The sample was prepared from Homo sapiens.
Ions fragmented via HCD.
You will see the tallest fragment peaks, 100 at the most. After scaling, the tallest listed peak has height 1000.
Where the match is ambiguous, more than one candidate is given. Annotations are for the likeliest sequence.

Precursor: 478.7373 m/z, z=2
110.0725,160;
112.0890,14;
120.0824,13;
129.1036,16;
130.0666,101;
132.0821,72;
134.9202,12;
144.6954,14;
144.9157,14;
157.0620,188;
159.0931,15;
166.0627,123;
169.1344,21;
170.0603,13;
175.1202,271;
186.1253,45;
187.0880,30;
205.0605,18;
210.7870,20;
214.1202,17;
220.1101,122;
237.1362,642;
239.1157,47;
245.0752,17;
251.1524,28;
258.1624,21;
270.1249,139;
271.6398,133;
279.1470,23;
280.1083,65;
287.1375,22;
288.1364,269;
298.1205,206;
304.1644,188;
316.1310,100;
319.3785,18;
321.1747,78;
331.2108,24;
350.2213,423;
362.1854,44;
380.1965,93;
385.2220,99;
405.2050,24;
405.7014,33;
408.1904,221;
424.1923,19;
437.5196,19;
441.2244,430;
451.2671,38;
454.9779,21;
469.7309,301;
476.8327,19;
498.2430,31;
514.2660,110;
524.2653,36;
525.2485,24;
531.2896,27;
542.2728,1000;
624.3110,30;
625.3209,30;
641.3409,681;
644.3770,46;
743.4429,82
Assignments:
ion	m/z
y1 +R	175.1202
y2 +E	304.1644
y3 +H	441.2244
y4 +T	542.2728
y4++	271.6398
y5 +V	641.3409
y5++	321.1747
b2 +EW	316.1310
y2-NH3	287.1375
y4-H2O	524.2653
y4-NH3	525.2485
y5-NH3	624.3110
y6-H2O++	405.2050
y6-NH3++	405.7014
b2-H2O	298.1205
b4-H2O	498.2430
a2	288.1364
parent-H2O++	469.7309
int. TH	239.1157
H immonium	110.0725
R-NH3 immonium	112.0890
W immonium	159.0931
Suggested sequence: EWVTHER [very high, 99%]
Modifications: none; Explained intensity: 57%; Cleavages seen: 5 of 6; Taxon: Homo sapiens; Residues the ladder does not order: E1-W2